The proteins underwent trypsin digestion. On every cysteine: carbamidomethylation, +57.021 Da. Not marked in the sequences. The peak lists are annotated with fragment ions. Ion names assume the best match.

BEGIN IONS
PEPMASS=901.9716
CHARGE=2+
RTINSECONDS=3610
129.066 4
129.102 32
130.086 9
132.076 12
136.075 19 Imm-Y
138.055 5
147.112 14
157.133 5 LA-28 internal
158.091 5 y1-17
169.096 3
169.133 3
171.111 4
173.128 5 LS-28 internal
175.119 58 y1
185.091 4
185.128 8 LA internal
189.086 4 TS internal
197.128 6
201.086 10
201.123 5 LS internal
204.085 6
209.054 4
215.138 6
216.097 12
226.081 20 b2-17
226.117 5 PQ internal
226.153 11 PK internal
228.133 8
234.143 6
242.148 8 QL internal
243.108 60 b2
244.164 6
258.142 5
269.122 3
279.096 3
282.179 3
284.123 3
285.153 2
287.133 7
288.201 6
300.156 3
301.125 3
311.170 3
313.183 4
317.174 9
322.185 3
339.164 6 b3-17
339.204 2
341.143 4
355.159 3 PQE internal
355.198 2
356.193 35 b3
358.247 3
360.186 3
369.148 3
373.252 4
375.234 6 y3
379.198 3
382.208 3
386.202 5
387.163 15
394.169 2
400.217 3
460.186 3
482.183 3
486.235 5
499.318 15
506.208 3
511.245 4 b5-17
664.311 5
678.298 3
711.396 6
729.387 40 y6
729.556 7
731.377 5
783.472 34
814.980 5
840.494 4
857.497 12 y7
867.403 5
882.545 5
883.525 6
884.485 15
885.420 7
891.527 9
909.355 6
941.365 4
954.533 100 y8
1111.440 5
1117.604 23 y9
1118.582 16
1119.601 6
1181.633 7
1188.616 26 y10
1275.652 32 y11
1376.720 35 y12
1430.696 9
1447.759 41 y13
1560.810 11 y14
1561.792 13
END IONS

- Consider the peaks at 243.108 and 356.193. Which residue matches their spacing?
  Peak-to-peak difference 113.085; matches leucine or isoleucine (L/I), residue mass 113.084.

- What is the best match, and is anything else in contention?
  NQLATSAYPKPQELSR
Match confidence: secure, 98%
Also possible: none close

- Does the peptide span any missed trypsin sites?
  None present.

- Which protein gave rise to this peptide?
  Signal recognition particle subunit SRP68 (G4VPU6), residues 386 to 401.

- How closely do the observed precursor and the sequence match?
  -2.0 ppm, based on a calculated m/z of 901.9734.